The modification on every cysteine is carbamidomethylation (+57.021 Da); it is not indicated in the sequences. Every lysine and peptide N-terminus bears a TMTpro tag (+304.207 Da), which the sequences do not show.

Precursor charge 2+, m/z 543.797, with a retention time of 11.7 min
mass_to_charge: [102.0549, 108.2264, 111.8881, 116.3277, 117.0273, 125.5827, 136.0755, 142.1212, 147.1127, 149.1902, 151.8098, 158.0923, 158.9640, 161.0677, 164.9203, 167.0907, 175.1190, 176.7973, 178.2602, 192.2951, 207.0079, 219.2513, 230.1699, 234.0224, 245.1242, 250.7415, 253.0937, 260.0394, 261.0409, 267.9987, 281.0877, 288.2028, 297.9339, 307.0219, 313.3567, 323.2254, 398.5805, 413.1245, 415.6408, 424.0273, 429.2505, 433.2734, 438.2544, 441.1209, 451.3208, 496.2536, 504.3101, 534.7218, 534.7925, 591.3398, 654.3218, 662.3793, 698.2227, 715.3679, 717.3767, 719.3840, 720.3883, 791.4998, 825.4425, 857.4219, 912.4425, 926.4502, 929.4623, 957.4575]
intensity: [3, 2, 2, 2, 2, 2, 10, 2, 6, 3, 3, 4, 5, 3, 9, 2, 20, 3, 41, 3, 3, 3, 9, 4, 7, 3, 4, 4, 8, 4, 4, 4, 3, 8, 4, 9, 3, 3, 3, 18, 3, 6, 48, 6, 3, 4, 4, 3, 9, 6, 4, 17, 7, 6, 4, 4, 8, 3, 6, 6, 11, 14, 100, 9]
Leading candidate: QASAYSR
Certainty: very high, 99%
Matched intensity: 19% | Bonds covered: 6 of 6 | Species: Mus musculus | Measured neutral mass: 1085.579 Da
Fragment matches: y1 = 175.1190 | b4 = 662.3793 | Imm-Y = 136.0755 | prec-H2O^2 = 534.7925 | y2-NH3 = 245.1242 | b3 = 591.3398 | b5 = 825.4425 | b1 = 433.2734 | y6 = 654.3218 | b2 = 504.3101 | y4 = 496.2536 | y1-NH3 = 158.0923

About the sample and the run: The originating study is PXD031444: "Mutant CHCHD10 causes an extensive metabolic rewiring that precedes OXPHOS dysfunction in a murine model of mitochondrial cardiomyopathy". Biological source: Mus musculus. Sample details: material: heart. The proteins were cleaved with trypsin. Instrument: Orbitrap Fusion Lumos; fragmentation: HCD.